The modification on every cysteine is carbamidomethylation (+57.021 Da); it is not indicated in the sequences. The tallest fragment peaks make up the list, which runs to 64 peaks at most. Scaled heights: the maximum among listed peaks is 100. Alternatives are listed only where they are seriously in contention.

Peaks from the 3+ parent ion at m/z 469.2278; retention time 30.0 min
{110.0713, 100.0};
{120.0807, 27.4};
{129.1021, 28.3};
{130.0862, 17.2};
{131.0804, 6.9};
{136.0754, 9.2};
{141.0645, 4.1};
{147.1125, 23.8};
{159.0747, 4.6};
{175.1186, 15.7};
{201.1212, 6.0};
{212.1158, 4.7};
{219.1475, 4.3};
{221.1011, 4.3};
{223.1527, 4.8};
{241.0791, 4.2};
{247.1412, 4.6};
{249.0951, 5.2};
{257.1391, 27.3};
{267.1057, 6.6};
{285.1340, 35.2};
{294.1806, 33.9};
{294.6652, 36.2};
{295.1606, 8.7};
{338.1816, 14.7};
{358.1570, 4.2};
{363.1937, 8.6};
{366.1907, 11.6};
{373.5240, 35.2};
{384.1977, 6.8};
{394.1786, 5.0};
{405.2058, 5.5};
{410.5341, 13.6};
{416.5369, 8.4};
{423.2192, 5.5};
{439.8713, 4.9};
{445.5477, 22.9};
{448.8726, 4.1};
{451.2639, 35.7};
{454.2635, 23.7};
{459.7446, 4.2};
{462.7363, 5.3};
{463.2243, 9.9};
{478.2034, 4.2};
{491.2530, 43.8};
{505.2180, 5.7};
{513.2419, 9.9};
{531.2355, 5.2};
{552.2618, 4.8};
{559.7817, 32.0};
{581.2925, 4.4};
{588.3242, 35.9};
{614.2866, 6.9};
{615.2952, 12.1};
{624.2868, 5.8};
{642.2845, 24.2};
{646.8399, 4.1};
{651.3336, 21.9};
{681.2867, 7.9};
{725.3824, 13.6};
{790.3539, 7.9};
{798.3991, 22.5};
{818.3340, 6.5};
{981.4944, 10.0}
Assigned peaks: 175.1186 y1; 338.1816 y2; 451.2639 y3; 588.3242 y4; 294.6652 y4++; 725.3824 y5; 363.1937 y5++; 462.7363 y7++; 981.4944 y8; 491.2530 y8++; 559.7817 y9++; 373.5240 y9+++; 416.5369 y10+++; 445.5477 y11+++; 159.0747 b2; 681.2867 b7; 478.2034 b9++; 615.2952 y10-H2O++; 141.0645 b2-H2O; 131.0804 a2; 463.2243 prec-H2O+++; 249.0951 int(EH-H2O); 267.1057 int(EH); 394.1786 int(HGAQ); 110.0713 immonium H; 136.0754 immonium Y
Call: ASEHGAQHHIYR
Conf.: very strong
Monoisotopic mass: 1404.6647 Da
Precursor mass error: -2.2 ppm
Explained intensity: 52%
Taxon: Homo sapiens
Neutral mass: 1404.662 Da
Order taken from the database: A6-Q7

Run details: The sample material stems from Homo sapiens. Fragmentation: HCD.